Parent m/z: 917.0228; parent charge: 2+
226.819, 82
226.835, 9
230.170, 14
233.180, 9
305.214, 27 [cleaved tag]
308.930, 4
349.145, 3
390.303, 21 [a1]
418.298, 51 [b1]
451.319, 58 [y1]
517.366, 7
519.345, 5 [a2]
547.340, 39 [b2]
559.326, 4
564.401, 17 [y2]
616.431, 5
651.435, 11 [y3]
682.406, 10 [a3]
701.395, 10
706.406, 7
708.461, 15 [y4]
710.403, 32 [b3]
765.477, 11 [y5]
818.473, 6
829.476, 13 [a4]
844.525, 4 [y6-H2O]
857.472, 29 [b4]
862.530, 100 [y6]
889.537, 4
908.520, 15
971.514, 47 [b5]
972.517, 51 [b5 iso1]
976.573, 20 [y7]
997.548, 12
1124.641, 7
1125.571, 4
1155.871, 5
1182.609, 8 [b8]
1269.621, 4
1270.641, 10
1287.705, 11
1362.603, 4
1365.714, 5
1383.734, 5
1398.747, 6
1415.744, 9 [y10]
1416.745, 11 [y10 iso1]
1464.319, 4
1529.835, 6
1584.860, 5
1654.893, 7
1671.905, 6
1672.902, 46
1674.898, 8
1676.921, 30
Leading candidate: (+304.21)-IEYFNPGGSIK(+304.21)
Confidence: 0.99
Competing matches: none in contention
Monoisotopic mass: 1832.0329 Da | Precursor error: -1.0 ppm | Cleavages seen: 10 of 10 | Source protein: Cystathionine beta-synthase (Bd3796, Q6MGX3) | Position in protein: 35-45 | Protein's organism: Bdellovibrio bacteriovorus | Observed mass: 1832.031 Da

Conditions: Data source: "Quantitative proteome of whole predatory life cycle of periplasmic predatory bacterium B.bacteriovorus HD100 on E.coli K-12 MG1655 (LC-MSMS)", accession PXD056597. The material is from Bdellovibrio bacteriovorus HD100. Experimental condition: strain: HD100 and K-12 MG1655; material: cell pellet; genotype: wild type; medium: Ca/HEPES buffer. The peptides come from proteins digested with trypsin. Source instrument: Orbitrap Fusion Lumos.